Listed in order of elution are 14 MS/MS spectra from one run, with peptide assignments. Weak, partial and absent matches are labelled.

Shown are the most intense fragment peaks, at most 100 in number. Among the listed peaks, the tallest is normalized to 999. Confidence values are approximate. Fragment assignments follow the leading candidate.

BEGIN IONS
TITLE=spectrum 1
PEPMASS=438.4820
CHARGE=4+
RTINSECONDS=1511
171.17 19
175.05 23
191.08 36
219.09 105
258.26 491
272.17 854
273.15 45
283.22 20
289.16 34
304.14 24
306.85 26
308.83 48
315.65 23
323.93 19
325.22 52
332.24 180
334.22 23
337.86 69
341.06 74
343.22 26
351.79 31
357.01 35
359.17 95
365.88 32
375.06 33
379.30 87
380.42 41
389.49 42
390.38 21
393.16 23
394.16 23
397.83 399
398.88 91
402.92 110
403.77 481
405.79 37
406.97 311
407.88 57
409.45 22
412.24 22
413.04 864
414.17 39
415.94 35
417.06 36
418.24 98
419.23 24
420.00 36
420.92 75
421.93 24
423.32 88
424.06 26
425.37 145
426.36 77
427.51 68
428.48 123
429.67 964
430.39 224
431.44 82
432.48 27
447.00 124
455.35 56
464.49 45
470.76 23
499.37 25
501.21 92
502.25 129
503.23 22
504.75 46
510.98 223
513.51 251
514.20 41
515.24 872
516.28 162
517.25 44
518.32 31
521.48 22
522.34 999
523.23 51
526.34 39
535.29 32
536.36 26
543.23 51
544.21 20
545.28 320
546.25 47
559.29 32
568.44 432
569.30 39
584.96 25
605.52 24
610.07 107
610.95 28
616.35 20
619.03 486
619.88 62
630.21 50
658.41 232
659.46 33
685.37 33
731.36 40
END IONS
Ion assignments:
- 175.05: y1 +R
- 289.16: y2 +N
- 418.24: y3 +E
- 515.24: y4 +P
- 258.26: y4^2+
- 616.35: y5 +T
- 731.36: y6 +D
- 430.39: y7^2+ +Q
- 447.00: b8^2+
- 510.98: b9^2+ +Q
- 568.44: b10^2+ +D
- 379.30: b10^3+
- 619.03: b11^2+ +T
- 413.04: b11^3+
- 610.07: b11-H2O^2+
- 658.41: b12-H2O^2+
- 419.23: y3 isotope
- 516.28: y4 isotope
Candidate sequences:
1. RIGHTVEVQDTPENR (confidence 99%)
Molecular formula: C72H119N25O26 | Calculated monoisotopic mass: 1749.8758 Da | Matched intensity: 36%

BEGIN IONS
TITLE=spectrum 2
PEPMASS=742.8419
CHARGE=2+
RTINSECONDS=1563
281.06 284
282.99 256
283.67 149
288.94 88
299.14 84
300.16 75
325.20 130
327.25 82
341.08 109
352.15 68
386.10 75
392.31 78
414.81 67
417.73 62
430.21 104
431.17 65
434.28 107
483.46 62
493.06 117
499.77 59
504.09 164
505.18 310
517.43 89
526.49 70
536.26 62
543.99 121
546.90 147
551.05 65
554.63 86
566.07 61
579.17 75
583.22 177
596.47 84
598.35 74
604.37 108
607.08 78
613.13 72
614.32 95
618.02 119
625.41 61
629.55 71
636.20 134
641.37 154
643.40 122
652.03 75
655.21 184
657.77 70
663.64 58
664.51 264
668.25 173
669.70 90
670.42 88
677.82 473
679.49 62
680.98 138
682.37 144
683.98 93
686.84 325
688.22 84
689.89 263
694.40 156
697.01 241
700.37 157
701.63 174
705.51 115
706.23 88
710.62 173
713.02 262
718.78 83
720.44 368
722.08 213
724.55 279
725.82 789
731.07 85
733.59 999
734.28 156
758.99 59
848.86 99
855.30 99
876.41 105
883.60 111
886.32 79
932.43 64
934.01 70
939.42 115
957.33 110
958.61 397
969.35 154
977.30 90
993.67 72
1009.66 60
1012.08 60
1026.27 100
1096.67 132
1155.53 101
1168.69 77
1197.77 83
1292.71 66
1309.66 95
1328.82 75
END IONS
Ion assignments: none made
Candidate sequences: none found

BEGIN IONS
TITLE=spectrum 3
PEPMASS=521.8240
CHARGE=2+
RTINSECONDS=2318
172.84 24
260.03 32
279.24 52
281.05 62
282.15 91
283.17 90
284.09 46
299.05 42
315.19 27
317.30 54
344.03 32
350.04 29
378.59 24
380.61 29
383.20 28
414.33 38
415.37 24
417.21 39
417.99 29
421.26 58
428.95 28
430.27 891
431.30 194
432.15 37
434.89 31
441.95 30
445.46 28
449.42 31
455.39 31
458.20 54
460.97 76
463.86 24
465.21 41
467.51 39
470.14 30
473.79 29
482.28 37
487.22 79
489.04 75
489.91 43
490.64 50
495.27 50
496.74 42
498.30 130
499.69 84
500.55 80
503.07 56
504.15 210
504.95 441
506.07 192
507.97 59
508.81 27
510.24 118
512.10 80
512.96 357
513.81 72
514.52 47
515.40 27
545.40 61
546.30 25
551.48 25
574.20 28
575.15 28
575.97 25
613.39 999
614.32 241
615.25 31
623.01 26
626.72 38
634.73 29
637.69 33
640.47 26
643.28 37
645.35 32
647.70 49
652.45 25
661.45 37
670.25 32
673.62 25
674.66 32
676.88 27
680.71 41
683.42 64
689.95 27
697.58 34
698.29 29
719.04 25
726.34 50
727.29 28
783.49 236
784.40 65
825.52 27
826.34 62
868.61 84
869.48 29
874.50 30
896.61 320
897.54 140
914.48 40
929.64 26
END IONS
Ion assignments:
- 317.30: y3 +GIK
- 430.27: y4 +L
- 545.40: y5 +D
- 929.64: y8 +LRD
- 498.30: b4
- 613.39: b5 +D
- 783.49: b7 +LG
- 896.61: b8 +I
- 868.61: a8
- 512.96: precursor-H2O^2+
- 431.30: y4 isotope
- 546.30: y5 isotope
- 614.32: b5 isotope
- 784.40: b7 isotope
- 897.54: b8 isotope
Candidate sequences:
1. ILRDDLGIK (confidence 95%)
Molecular formula: C46H83N13O14 | Calculated monoisotopic mass: 1041.6182 Da | Matched intensity: 47%

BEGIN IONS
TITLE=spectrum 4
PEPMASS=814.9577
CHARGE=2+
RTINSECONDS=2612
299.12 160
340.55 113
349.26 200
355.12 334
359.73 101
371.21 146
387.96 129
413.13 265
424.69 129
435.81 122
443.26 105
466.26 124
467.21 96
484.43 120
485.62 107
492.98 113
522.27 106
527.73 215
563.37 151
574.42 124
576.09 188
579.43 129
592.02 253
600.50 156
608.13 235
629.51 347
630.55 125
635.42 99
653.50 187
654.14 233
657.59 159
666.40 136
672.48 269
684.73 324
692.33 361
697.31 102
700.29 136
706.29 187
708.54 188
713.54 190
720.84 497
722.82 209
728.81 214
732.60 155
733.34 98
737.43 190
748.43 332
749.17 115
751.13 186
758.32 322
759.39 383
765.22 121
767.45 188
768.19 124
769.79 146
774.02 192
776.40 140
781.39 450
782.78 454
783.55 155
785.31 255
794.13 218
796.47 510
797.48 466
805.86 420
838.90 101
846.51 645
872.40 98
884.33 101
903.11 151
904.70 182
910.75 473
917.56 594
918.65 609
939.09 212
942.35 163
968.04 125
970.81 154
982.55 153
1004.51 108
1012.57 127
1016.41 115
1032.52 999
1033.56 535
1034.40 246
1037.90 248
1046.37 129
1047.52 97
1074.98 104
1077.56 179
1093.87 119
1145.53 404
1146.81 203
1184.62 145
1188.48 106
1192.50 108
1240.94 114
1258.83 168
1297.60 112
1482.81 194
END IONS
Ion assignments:
- 759.39: y8
- 846.51: y9 +S
- 917.56: y10 +A
- 1032.52: y11 +D
- 1145.53: y12 +L
- 1258.83: y13 +L
- 758.32: y16^2+ +AGE
- 371.21: b4
- 484.43: b5 +L
- 1184.62: b12
- 692.33: b15^2+ +GAA
- 1482.81: b16 +V
- 299.12: y3-H2O
- 466.26: b5-H2O
- 579.43: b6-H2O
- 805.86: precursor-H2O^2+
- 1033.56: y11 isotope
Candidate sequences:
1. LAGELLDASEGKGAAVK (confidence 99%)
Molecular formula: C70H121N19O25 | Calculated monoisotopic mass: 1627.8781 Da | Matched intensity: 27%

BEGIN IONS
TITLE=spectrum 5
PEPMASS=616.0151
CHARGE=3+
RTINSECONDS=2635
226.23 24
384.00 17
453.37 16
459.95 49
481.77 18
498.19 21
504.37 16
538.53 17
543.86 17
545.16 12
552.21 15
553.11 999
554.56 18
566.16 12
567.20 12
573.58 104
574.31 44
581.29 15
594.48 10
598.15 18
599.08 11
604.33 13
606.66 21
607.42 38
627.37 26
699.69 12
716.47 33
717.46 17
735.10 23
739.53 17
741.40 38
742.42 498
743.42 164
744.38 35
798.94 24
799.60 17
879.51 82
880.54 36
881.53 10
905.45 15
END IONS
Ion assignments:
- 716.47: y7
- 879.51: y8 +Y
- 553.11: y10^2+ +PK
- 627.37: b5
- 742.42: b6 +D
- 717.46: y7 isotope
- 743.42: b6 isotope
- 880.54: y8 isotope
Candidate sequences:
1. REILDDPKYGSQILAK (confidence 90%)
Molecular formula: C82H136N22O26 | Calculated monoisotopic mass: 1844.9996 Da | Matched intensity: 72%

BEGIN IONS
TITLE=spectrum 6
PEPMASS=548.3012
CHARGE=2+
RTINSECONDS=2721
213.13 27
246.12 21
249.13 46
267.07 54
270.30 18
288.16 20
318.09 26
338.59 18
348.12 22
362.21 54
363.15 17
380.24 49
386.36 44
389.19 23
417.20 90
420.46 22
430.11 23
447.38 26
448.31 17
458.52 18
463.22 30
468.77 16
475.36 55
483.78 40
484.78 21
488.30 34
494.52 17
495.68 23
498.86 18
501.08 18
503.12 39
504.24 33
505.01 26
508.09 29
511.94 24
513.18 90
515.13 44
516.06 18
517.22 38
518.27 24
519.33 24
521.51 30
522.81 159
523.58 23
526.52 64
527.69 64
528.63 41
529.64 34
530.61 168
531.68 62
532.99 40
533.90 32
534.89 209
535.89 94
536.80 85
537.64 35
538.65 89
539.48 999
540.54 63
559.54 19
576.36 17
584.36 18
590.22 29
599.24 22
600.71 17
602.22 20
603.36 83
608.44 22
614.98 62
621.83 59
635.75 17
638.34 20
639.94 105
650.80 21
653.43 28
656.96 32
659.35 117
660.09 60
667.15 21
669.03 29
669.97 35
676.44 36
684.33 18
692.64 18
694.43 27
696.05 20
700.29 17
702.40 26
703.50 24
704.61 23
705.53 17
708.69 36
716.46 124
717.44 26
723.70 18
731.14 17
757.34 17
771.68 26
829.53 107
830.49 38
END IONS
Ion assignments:
- 246.12: y2 +AR
- 488.30: y4 +EL
- 603.36: y5 +D
- 716.46: y6 +L
- 829.53: y7 +L
- 267.07: b2 +EH
- 380.24: b3 +L
- 608.44: b5 +LD
- 249.13: b2-H2O
- 362.21: b3-H2O
- 539.48: precursor-H2O^2+
- 363.15: b3-H2O isotope
- 717.44: y6 isotope
- 830.49: y7 isotope
Candidate sequences:
1. EHLLDELAR (confidence 90%)
Molecular formula: C47H78N14O16 | Calculated monoisotopic mass: 1094.5720 Da | Matched intensity: 33%

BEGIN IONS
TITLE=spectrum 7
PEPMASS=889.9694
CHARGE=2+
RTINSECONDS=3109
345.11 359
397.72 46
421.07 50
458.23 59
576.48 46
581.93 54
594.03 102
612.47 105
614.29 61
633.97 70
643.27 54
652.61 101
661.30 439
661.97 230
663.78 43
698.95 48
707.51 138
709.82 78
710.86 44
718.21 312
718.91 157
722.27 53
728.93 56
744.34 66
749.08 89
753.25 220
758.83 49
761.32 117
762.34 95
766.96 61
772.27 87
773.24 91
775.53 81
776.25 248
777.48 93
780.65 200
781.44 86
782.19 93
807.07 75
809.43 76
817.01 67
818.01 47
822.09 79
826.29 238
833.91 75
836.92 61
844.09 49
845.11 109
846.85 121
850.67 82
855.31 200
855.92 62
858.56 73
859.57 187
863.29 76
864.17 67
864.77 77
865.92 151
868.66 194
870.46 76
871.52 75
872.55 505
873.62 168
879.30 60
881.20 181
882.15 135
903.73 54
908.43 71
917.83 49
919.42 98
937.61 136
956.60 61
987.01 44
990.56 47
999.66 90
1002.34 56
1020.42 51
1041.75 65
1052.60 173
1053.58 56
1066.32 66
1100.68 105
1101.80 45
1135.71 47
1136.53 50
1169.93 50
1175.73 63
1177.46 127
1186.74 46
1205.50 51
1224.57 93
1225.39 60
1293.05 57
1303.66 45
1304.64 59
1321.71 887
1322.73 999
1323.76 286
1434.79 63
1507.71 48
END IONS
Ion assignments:
- 707.51: y6
- 937.61: y8 +TE
- 1224.57: y11 +ASE
- 1321.71: y12 +P
- 661.30: y12^2+
- 718.21: y13^2+ +L
- 846.85: y15^2+ +WA
- 345.11: b3 +SWA
- 458.23: b4 +L
- 1135.71: y10-H2O
- 1136.53: y10-NH3
- 1303.66: y12-H2O
- 1304.64: y12-NH3
- 652.61: y12-H2O^2+
- 881.20: precursor-H2O^2+
- 1225.39: y11 isotope
Candidate sequences:
1. SWALPASETEYRAGLK (confidence 99%)
Molecular formula: C80H123N21O25 | Calculated monoisotopic mass: 1777.8999 Da | Matched intensity: 26%

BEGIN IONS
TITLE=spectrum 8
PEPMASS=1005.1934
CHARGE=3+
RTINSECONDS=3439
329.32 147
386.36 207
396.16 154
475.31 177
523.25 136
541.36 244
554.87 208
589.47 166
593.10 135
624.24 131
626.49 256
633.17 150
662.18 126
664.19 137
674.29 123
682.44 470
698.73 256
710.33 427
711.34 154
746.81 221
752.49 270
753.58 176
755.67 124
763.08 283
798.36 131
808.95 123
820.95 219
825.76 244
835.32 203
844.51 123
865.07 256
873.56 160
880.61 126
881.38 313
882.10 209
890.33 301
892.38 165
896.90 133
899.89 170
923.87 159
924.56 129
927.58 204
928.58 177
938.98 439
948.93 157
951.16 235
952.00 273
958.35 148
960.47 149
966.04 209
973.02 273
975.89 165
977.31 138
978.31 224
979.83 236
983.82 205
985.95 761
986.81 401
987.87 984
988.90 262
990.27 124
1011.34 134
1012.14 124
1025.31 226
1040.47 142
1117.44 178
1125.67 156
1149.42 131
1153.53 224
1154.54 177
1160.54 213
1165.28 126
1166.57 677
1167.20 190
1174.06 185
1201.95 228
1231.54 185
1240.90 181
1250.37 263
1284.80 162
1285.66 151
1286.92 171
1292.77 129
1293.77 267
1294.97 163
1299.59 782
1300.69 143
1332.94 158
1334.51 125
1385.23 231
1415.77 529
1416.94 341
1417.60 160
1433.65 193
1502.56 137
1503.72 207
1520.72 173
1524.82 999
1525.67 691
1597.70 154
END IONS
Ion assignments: none made
Candidate sequences: unidentified

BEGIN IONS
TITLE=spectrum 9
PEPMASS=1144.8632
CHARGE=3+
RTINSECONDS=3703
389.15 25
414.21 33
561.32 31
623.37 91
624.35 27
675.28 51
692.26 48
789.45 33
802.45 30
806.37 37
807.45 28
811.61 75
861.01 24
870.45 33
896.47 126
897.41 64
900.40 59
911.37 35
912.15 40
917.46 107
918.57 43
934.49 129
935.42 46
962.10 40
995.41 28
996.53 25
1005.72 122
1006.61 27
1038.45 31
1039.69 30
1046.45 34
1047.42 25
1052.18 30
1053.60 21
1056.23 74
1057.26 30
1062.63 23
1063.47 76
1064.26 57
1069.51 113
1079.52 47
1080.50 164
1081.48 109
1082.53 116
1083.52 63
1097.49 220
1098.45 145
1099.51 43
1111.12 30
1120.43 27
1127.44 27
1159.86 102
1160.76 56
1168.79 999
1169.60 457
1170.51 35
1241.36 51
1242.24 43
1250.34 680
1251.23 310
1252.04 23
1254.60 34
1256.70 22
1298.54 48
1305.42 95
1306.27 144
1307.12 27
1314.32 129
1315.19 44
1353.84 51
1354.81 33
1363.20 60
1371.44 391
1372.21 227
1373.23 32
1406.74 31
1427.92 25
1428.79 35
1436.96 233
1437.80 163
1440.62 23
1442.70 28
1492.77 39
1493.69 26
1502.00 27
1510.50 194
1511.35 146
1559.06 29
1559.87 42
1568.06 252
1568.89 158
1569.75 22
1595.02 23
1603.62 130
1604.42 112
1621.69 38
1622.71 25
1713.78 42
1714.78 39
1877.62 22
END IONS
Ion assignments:
- 389.15: y3 +NQK
- 623.37: y5 +AY
- 896.47: y8 +GTD
- 995.41: y9 +V
- 1082.53: y10 +S
- 1298.54: y12 +TD
- 1621.69: y15 +EGH
- 811.61: y15^2+
- 861.01: y16^2+ +V
- 911.37: y17^2+ +T
- 1005.72: y19^2+ +ST
- 1056.23: y20^2+ +T
- 1168.79: y22^2+ +PQ
- 1250.34: y23^2+ +Y
- 1314.32: y24^2+ +Q
- 1371.44: y25^2+ +N
- 1436.96: y26^2+ +M
- 1510.50: y27^2+ +F
- 1568.06: y28^2+ +D
- 414.21: b4
- 561.32: b5 +F
- 692.26: b6 +M
- 806.37: b7 +N
- 934.49: b8 +Q
- 1097.49: b9 +Y
- 675.28: b6-NH3
- 917.46: b8-NH3
- 1079.52: b9-H2O
- 1080.50: b9-NH3
- 1069.51: a9 or y29^3+
- 1603.62: y29^2+ or y15-H2O
- 624.35: y5 isotope
- 918.57: b8-NH3 isotope
- 935.42: b8 isotope
- 1081.48: b9-NH3 isotope
- 1083.52: y10 isotope
- 1098.45: b9 isotope
- 1622.71: y15 isotope
Candidate sequences:
1. NLADFMNQYPQTSTTVEGHTDSVGTDAYNQK (confidence 99%)
Molecular formula: C145H218N40O55S | Calculated monoisotopic mass: 3431.5212 Da | Matched intensity: 58%

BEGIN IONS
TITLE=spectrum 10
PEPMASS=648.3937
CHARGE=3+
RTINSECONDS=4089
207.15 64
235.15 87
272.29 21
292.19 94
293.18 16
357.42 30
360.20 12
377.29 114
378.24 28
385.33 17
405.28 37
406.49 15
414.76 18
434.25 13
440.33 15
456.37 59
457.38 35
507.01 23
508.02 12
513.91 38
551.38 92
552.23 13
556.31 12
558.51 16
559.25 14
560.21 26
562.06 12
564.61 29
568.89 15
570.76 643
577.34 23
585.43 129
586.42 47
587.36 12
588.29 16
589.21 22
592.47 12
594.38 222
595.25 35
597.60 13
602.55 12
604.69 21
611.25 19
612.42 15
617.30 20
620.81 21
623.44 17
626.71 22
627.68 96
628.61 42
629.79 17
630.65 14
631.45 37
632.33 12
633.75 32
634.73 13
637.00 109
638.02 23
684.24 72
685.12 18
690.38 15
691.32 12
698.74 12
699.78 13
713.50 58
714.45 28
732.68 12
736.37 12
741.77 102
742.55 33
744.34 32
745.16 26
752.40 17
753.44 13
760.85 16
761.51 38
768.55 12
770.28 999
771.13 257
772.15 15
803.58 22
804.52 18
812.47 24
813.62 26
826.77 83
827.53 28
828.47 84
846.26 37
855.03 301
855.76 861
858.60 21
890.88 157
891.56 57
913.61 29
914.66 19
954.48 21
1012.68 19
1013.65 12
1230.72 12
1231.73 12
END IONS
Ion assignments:
- 272.29: y2 +PR
- 456.37: y4 +AI
- 585.43: y5 +E
- 713.50: y6 +K
- 357.42: y6^2+
- 812.47: y7 +V
- 627.68: y11^2+
- 684.24: y12^2+ +I
- 741.77: y13^2+ +D
- 770.28: y14^2+ +G
- 826.77: y15^2+ +I
- 551.38: y15^3+
- 855.03: y16^2+ +G
- 890.88: y17^2+ +A
- 594.38: y17^3+
- 235.15: b2 +YA
- 292.19: b3 +G
- 405.28: b4 +I
- 577.34: b6 +GD
- 803.58: b8 +II
- 207.15: a2
- 377.29: a4
- 570.76: y10^2+ or y16^3+
- 586.42: y5 isotope
- 714.45: y6 isotope
Candidate sequences:
1. YAGIGDIIKVTVKEAIPR (confidence 99%)
Molecular formula: C89H151N23O25 | Calculated monoisotopic mass: 1942.1251 Da | Matched intensity: 57%

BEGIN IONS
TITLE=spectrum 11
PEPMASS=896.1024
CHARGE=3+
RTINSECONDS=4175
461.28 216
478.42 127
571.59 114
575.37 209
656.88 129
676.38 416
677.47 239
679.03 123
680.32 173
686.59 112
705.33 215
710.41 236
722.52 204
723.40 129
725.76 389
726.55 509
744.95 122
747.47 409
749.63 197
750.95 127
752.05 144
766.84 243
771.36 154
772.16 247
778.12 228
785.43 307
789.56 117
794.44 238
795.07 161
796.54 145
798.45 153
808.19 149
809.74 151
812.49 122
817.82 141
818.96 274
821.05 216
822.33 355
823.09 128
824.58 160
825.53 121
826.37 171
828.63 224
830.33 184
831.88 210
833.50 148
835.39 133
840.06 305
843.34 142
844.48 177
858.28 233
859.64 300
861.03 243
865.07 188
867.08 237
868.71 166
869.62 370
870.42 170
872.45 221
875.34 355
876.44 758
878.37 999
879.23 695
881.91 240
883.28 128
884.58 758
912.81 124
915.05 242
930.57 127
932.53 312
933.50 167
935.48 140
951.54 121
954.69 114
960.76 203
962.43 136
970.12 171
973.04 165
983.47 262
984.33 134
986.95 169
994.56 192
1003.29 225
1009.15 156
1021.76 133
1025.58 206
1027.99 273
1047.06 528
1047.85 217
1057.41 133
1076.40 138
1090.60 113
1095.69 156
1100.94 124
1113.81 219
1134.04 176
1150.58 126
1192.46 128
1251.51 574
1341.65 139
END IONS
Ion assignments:
- 461.28: y4
- 575.37: y5 +N
- 676.38: y6 +T
- 747.47: y7 +A
- 875.34: y9 +GA
- 932.53: y10 +G
- 861.03: y17^2+
- 878.37: b15^2+
- 1113.81: b21^2+
- 677.47: y6 isotope
- 933.50: y10 isotope
Candidate sequences:
1. LMYEANPM[+15.9949]SFIIEQAGGAATNGTQR (confidence 80%)
2. LM[+15.9949]YEANPMSFIIEQAGGAATNGTQR (confidence 10%)
Too few site-determining ions to place the modification firmly.

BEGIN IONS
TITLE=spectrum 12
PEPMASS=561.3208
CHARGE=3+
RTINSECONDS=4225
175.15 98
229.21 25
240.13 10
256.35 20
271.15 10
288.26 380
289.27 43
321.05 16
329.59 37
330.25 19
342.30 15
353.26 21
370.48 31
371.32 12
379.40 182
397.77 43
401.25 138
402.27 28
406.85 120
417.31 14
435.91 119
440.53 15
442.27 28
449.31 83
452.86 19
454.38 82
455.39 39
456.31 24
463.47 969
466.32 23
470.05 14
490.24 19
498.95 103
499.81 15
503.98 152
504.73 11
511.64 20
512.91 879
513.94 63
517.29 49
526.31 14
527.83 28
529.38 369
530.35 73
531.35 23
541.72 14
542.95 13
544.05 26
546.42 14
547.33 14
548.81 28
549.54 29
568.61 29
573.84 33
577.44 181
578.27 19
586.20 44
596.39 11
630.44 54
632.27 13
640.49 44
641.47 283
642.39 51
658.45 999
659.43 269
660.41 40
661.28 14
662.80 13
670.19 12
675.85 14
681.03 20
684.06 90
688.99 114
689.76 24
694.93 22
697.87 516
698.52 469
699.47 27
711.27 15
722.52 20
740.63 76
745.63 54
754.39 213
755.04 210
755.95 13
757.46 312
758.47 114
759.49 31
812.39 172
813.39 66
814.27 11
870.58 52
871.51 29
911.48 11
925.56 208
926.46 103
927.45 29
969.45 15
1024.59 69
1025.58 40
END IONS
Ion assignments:
- 175.15: y1 +R
- 288.26: y2 +I
- 401.25: y3 +L
- 529.38: y4 +Q
- 658.45: y5 +E
- 757.46: y6 +V
- 379.40: y6^2+
- 870.58: y7 +L
- 435.91: y7^2+
- 548.81: y9^2+ +PE
- 442.27: b4
- 812.39: b8
- 406.85: b8^2+
- 925.56: b9 +L
- 463.47: b9^2+
- 1024.59: b10 +V
- 512.91: b10^2+
- 641.47: b12^2+ +EQ
- 697.87: b13^2+ +L
- 754.39: b14^2+ +I
- 640.49: y5-H2O
- 454.38: b9-H2O^2+
- 688.99: b13-H2O^2+
- 503.98: b10-H2O^2+ or y13^3+
- 577.44: b11^2+ or y10^2+
- 402.27: y3 isotope
- 530.35: y4 isotope
- 659.43: y5 isotope
- 758.47: y6 isotope
- 813.39: b8 isotope
- 871.51: y7 isotope
- 926.46: b9 isotope
- 1025.58: b10 isotope
Candidate sequences:
1. DGRLSGPELVEQLIR (confidence 99%)
Molecular formula: C72H124N22O24 | Calculated monoisotopic mass: 1680.9159 Da | Matched intensity: 75%

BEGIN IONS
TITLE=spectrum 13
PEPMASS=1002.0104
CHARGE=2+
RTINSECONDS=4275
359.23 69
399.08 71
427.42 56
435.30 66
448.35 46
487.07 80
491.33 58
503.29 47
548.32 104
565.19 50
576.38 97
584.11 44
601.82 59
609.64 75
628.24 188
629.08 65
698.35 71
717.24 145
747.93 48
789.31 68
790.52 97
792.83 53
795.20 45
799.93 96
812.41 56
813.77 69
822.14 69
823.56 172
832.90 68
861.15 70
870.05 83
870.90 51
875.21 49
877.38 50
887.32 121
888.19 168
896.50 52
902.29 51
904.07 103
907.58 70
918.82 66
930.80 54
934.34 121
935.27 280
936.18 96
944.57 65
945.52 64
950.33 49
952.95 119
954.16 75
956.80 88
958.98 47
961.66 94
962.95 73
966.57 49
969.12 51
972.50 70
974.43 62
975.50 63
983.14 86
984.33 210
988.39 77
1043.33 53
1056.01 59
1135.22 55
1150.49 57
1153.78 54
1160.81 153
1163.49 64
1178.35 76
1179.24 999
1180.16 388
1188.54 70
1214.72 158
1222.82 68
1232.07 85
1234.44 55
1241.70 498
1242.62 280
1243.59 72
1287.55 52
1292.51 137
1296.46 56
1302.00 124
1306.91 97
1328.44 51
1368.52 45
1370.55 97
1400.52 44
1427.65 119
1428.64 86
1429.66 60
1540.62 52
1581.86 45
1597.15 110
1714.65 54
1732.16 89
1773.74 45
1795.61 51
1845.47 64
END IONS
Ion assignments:
- 789.31: y7
- 1241.70: y11
- 1370.55: y12 +E
- 1427.65: y13 +G
- 576.38: b5
- 988.39: b9
- 1214.72: b11 +LL
- 435.30: a4
- 548.32: a5
- 1242.62: y11 isotope
- 1428.64: y13 isotope
Candidate sequences:
1. M[+15.9949]LMAIGEPELLDTSVDPR (confidence 50%)
2. MLM[+15.9949]AIGEPELLDTSVDPR (confidence 40%)
Too few site-determining ions to place the modification firmly.

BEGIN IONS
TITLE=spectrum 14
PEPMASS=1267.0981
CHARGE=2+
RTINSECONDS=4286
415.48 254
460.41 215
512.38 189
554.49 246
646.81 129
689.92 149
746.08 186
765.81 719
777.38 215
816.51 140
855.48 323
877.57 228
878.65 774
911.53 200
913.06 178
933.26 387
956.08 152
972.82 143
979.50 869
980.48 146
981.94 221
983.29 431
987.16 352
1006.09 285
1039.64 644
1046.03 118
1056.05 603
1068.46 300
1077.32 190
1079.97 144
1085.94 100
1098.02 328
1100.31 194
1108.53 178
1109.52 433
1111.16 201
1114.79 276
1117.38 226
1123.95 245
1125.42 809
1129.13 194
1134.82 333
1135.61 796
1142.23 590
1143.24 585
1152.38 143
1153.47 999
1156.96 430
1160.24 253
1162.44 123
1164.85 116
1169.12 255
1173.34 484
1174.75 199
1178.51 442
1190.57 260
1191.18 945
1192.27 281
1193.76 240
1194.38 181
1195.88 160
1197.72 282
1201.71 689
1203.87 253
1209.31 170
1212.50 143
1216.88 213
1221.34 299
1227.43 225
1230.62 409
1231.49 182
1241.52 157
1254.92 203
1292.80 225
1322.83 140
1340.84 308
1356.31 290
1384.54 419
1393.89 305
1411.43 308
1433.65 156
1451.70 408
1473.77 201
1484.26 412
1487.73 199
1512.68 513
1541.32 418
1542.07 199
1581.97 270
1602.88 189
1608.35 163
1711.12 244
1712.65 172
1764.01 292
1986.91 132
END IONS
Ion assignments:
- 554.49: y4
- 765.81: y6 +PN
- 878.65: y7 +L
- 979.50: y8 +T
- 1193.76: y10 +VD
- 1292.80: y11 +V
- 1393.89: y12 +T
- 1711.12: y15 +MEG
- 1986.91: y17 +FE
- 460.41: b4
- 1241.52: b11
- 1340.84: b12 +V
- 1322.83: b12-H2O
- 980.48: y8 isotope
Candidate sequences:
1. SKEDSFEMEGTVVDTLPNTMFR (confidence 99%)
Molecular formula: C108H169N27O39S2 | Calculated monoisotopic mass: 2532.1512 Da | Matched intensity: 16%

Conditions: Label-free quantitative proteomics of the free-living diazotroph Azotobacter chroococcum grown under nitrogen-fixing (diazotrophic) and/or phosphorus-mobilizing conditions. Cells were sampled at matched growth and consumption rates to compare proteome changes between conditions. The dataset was later reanalysed to test how statistical methods affect functional enrichment. Cells washed in phosphate buffer, sonicated, proteins precipitated with 2D Clean-Up kit, resuspended in urea buffer; label-free LC-MS/MS on Orbitrap Fusion. The proteins underwent trypsin digestion. Recorded with CID fragmentation (instrument: Orbitrap Fusion). MS2 resolution: low (0.5 m/z tolerance).